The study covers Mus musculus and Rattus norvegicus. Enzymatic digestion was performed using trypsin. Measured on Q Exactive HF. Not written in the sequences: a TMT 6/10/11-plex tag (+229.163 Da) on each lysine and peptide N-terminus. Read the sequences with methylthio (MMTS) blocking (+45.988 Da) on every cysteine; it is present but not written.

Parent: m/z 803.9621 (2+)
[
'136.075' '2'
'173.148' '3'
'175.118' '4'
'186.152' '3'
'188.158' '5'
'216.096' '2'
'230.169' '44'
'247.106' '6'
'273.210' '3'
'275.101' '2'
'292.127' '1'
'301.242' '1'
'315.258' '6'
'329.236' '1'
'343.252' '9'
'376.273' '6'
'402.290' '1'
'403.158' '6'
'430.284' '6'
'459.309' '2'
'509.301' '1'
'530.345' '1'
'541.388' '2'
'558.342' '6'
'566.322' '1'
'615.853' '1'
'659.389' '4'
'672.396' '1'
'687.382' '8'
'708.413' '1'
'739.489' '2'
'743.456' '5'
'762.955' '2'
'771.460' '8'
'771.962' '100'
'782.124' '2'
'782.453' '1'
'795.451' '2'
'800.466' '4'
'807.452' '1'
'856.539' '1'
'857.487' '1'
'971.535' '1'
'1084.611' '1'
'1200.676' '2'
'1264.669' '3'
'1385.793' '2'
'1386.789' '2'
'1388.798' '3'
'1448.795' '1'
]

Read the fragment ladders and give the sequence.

The uncharged mass of the precursor at m/z 803.9621 (2+) is 1605.910 Da.

y series, C-terminal end first, starting from the mass of water plus a proton (19.018):
y1 376.273: +357.255 = K(+229.16)
y 807.452: +431.179 = a gap (residues unknown)
y 1264.669: +457.217 = a gap (residues unknown)
Gap from the last y ion to MH+: 342.25 = L/I with the terminal +229.16

Starting from a proton (1.007), the b series reads from the N-terminus:
b1 343.252: +342.245 = L/I with the terminal +229.16
b2 430.284: +87.032 = S
b3 558.342: +128.058 = Q
b4 687.382: +129.040 = E
b5 800.466: +113.084 = L/I
b6 857.487: +57.021 = G
b7 971.535: +114.048 = N
b8 1084.611: +113.076 = L/I
From the last b ion to the whole peptide (MH+, less water): 504.30 = a gap that fits K(+229.16) + M(+15.99) (order open)

Between the cleavages of b 1084.611 and y 376.273, by the precursor mass: 147.04 = M(+15.99)

The assignment is ISQEIGNLM[+15.9949]K, and calculation gives its mass as 1605.917 Da. Note that the steps do not separate L from I.

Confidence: almost certain
Peak assignments: 376.273 -> y1, 807.452 -> y5, 1264.669 -> y9, 343.252 -> b1, 430.284 -> b2, 558.342 -> b3, 687.382 -> b4, 800.466 -> b5, 857.487 -> b6, 971.535 -> b7, 1084.611 -> b8, 459.309 -> y2-CH4SO, 743.456 -> y5-CH4SO, 856.539 -> y6-CH4SO, 1200.676 -> y9-CH4SO, 782.453 -> b5-H2O, 315.258 -> a1, 402.290 -> a2, 530.345 -> a3, 659.389 -> a4, 771.962 -> precursor-CH4SO++, 795.451 -> precursor-NH3++, 230.169 -> intact tag